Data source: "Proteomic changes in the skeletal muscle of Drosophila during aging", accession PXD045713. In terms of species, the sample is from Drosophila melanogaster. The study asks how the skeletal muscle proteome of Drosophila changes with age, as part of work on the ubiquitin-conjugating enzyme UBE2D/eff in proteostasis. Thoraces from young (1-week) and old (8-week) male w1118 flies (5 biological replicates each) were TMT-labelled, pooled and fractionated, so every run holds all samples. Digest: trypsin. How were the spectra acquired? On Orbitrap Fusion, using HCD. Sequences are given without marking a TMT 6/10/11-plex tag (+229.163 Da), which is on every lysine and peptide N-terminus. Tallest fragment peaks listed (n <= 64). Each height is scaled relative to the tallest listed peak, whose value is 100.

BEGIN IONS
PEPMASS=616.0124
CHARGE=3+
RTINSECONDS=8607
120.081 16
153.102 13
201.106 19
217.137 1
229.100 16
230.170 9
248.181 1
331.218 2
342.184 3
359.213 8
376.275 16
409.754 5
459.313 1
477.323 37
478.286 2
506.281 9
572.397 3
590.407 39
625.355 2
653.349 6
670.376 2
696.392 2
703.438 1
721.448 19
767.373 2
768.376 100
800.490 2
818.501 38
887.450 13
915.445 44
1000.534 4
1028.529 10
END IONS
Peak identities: {"376.275": "y(1) +K", "477.323": "y(2) +T", "590.407": "y(3) +L", "721.448": "y(4) +M", "818.501": "y(5) +P", "409.754": "y(5)++", "359.213": "b(1) +E", "506.281": "b(2) +F", "653.349": "b(3) +F", "768.376": "b(4) +D", "915.445": "b(5) +F", "1028.529": "b(6) +I", "459.313": "y(2)-H2O", "572.397": "y(3)-H2O", "703.438": "y(4)-H2O", "800.490": "y(5)-H2O", "331.218": "a(1)", "478.286": "a(2)", "625.355": "a(3)", "887.450": "a(5)", "1000.534": "a(6)", "201.106": "internal PM-CO", "229.100": "internal PM", "342.184": "internal IPM", "120.081": "Imm-F", "230.170": "tag ion"}
Putative IDs: {"EFFDFIPMLTK": 0.99}
Chemical formula: C84[13C]8H138N14[15N]2O21S
Monoisotopic mass: 1845.0152 Da
Precursor mass error: +0.1 ppm
Explained intensity: 95%
Protein match: Epoxide hydrolase (Jheh3, A0A023SGM0)
Residues: 169-179
Protein's organism: Drosophila melanogaster
Residues the ladder does not order: none